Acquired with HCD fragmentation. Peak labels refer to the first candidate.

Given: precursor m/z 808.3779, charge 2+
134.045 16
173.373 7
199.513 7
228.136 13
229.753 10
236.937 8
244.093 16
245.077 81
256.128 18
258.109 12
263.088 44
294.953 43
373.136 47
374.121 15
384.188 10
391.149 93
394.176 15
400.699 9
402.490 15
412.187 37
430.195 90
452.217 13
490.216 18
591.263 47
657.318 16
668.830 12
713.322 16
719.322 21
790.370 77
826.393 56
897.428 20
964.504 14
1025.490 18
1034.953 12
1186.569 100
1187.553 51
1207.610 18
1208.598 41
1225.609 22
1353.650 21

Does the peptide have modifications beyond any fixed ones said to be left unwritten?
No, nothing to report.

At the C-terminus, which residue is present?
The residue is aspartate (D).

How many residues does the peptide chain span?
16 amino acid residues.

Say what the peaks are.
  134.045 y(1) +D
  263.088 y(2) +E
  391.149 y(3) +Q
  490.216 y(4) +V
  591.263 y(5) +T
  719.322 y(6) +Q
  790.370 y(7) +A
  1186.569 y(11)
  430.195 b(5)
  713.322 b(8) +PAD
  826.393 b(9) +I
  897.428 b(10) +A
  1025.490 b(11) +Q
  1225.609 b(13) +TV
  1353.650 b(14) +Q
  245.077 y(2)-H2O
  373.136 y(3)-H2O
  374.121 y(3)-NH3
  244.093 b(3)-H2O
  412.187 b(5)-H2O
  1207.610 b(13)-H2O
  1208.598 b(13)-NH3
  228.136 int. VQ
  256.128 int. SPA
  258.109 int. QE
  452.217 int. PAPAD

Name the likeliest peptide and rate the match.
SSSPAPADIAQTVQED
Confidence: 99%

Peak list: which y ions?
y1, y2, y3, y4, y5, y6, y7 and y11.